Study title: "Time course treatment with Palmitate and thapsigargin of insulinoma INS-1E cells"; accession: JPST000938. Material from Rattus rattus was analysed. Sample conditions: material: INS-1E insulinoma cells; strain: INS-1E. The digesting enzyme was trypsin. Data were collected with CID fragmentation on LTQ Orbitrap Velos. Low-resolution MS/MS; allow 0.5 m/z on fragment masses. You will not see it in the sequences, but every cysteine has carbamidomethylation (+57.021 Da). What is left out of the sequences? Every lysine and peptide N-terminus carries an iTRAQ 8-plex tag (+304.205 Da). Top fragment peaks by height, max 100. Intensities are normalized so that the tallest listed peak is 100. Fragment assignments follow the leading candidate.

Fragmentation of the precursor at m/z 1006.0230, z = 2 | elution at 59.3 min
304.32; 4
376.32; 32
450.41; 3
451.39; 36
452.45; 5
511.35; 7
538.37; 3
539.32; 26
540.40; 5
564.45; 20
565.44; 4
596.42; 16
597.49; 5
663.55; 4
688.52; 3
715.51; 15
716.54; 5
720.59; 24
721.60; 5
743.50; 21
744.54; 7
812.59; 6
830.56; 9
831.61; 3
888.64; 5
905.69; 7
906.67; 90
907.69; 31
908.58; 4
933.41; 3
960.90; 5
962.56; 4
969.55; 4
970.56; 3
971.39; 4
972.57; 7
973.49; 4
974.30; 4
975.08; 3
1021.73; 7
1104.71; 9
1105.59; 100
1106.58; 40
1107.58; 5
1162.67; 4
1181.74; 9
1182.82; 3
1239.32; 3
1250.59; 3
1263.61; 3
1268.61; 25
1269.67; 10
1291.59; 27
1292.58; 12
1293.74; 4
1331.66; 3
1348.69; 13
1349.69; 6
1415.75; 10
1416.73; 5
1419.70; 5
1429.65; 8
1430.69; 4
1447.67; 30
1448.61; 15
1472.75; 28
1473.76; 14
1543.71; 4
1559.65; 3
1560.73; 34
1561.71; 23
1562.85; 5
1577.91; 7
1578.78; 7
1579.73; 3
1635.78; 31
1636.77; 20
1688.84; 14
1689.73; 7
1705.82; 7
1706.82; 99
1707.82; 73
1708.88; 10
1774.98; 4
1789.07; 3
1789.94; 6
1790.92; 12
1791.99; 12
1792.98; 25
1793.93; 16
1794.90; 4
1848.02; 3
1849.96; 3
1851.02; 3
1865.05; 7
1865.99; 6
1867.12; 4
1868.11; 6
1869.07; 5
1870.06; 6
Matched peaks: y1 +K 451.39, y2 +L 564.45, y3 +V 663.55, y4 +G 720.59, y6 +GE 906.67, y7 +D 1021.73, y8 +C 1181.74, y9 +S 1268.61, y10 +F 1415.75, y11 +G 1472.75, y12 +Y 1635.78, b1 +A 376.32, b2 +Y 539.32, b3 +G 596.42, b4 +F 743.50, b5 +S 830.56, b7 +CD 1105.59, b8 +G 1162.67, b9 +E 1291.59, b10 +G 1348.69, b11 +V 1447.67, b12 +L 1560.73, y6-H2O 888.64, y9-H2O 1250.59, b5-H2O 812.59, b6-H2O 972.57, b11-H2O 1429.65, a4 715.51, a6 962.56, a9 1263.61, a11 1419.70, y1 iso1 452.45, b2 iso1 540.40, y2 iso1 565.44, b3 iso1 597.49, y4 iso1 721.60, b4 iso1 744.54, y6 iso1 907.69, b6-H2O iso1 973.49, b7 iso1 1106.58, y8 iso1 1182.82, y9 iso1 1269.67, b9 iso1 1292.58, b10 iso1 1349.69, y10 iso1 1416.73, b11-H2O iso1 1430.69, b11 iso1 1448.61, y11 iso1 1473.76, b12 iso1 1561.71, y12 iso1 1636.77
Match: AYGFSCDGEGVLK [high]
Modifications: only the fixed ones | Elemental formula: C75[13C]14H139N21[15N]2O27S | Error: -1.4 ppm | Neutral mass: 2010.031 Da